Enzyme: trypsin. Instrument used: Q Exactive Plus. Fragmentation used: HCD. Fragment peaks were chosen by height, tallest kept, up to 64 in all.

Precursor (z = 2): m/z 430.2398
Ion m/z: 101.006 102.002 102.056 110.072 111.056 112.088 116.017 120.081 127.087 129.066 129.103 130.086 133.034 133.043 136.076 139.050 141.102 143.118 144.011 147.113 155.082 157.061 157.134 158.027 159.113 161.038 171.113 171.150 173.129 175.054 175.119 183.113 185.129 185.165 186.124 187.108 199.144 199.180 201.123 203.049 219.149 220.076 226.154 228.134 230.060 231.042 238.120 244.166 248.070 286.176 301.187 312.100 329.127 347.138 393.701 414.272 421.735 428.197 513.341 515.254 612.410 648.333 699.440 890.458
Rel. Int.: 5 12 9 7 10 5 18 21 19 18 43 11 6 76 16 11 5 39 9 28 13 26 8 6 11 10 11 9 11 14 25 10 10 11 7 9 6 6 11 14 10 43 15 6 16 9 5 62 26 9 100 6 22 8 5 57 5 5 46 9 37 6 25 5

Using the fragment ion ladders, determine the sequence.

A neutral mass of 858.465 Da follows from the precursor at m/z 430.2398 with charge 2+.

Beginning at water plus a proton (19.018), read the y ions from the C-terminus:
y1 147.113: +128.095 = K
y2 244.166: +97.053 = P
y3 301.187: +57.021 = G
y4 414.272: +113.085 = L/I
y5 513.341: +99.069 = V
y6 612.410: +99.069 = V
y7 699.440: +87.030 = S
From the last y ion to the whole peptide (MH+): 160.03 = C(+57.02)

The b-ion series, read from the N-terminus, with a start of 1.007 (one proton):
b2 248.070: +247.063 = possibly C(+57.02) + S (order not shown)
b3 347.138: +99.068 = V

The peptide that matches is C(cam)SVVLGPK, with a calculated mass of 858.463 Da. The steps do not tell L from I, so the letters chosen there are not shown by the ladders.

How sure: 99%
Fragment annotation: 127.09: GP-CO internal | 129.10: y1-H2O | 130.09: y1-NH3 | 133.04: a1 | 143.12: LG-CO internal | 147.11: y1 | 155.08: GP internal | 159.11: SV-CO internal | 171.11: LG internal | 171.15: VV-CO internal | 187.11: SV internal | 199.14: VV internal | 220.08: a2 | 226.15: y2-H2O | 230.06: b2-H2O | 244.17: y2 | 248.07: b2 | 286.18: SVV internal | 301.19: y3 | 329.13: b3-H2O | 347.14: b3 | 414.27: y4 | 428.20: b4-H2O | 513.34: y5 | 612.41: y6 | 699.44: y7